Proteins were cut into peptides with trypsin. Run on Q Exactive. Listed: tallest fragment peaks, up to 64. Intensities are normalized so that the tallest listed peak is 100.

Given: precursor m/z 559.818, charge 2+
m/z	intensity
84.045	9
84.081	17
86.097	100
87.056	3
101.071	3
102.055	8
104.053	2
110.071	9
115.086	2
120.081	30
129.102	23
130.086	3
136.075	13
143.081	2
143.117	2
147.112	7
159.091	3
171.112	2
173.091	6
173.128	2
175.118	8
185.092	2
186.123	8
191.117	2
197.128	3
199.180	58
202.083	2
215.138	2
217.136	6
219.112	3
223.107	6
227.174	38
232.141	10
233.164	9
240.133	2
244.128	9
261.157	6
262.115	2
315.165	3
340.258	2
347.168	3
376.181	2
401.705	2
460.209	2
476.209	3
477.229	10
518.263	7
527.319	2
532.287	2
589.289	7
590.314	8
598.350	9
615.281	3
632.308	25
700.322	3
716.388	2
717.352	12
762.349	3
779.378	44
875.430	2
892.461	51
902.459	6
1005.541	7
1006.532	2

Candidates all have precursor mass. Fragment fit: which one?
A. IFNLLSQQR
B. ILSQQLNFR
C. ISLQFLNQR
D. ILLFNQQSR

The answer is D. A count of matched b and y ions gives 4 for A, 4 for B, 2 for C and 8 for D.

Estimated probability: 99%
Assigned peaks:
ion	m/z
y1	175.118
y4	518.263
y5	632.308
y6	779.378
y7	892.461
y8	1005.541
b2	227.174
b3	340.258
y5-NH3	615.281
y6-NH3	762.349
y7-NH3	875.430
a2	199.180
int. LF-CO	233.164
int. LF	261.157
int. FN	262.115
Q-NH3 immonium	84.045
L/I immonium	86.097
N immonium	87.056
Q immonium	101.071
F immonium	120.081